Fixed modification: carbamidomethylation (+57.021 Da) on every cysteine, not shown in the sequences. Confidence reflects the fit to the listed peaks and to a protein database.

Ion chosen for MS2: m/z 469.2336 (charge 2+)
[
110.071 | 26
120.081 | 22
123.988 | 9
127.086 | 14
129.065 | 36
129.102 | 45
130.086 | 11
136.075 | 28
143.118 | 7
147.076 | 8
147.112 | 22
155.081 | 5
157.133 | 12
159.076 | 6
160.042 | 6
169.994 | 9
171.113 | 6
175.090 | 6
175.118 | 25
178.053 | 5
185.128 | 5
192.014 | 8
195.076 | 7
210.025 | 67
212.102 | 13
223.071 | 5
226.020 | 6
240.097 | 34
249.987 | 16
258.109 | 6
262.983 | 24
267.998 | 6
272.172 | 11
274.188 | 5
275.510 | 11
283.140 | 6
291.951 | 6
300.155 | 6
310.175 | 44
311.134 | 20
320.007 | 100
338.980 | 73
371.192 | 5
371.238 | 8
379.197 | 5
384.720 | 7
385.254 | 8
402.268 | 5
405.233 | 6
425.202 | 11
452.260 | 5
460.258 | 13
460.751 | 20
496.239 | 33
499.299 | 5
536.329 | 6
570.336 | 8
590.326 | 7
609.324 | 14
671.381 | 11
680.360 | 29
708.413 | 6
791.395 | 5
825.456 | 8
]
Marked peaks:
147.112	y1
310.175	y2
425.202	y3
496.239	y4
609.324	y5
680.360	y6
258.109	b2
129.102	y1-H2O
130.086	y1-NH3
791.395	y7-NH3
240.097	b2-H2O
311.134	b3-H2O
300.155	int(IAD)
371.192	int(AIAD)
136.075	Y immonium
Ranking:
  EQAIADYK (prob. 99%)
Mods: none
Monoisotopic mass: 936.4553 Da
Cleavages seen: 6 of 7
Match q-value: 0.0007
Precursor neutral mass: 936.453 Da
Likely interfering peptide: LGPTAQPVR (2+), giving b2 171.113, y1 175.118, y2 274.188, y3 371.238, y4 499.299, y5 570.336, y6 671.381, y8 825.456

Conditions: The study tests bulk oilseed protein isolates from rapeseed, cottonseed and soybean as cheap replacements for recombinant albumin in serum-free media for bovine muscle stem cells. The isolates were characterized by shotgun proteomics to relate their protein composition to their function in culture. Sample details: organism: Brassica napus; material: rapeseed protein isolate; extract: alkaline extraction, acid precipitation, soluble at pH 7.2, ultrafiltration 3 kDa. Peptides were generated by digestion with trypsin. Fragmentation was carried out by HCD, with Orbitrap Exploris 480 as the instrument.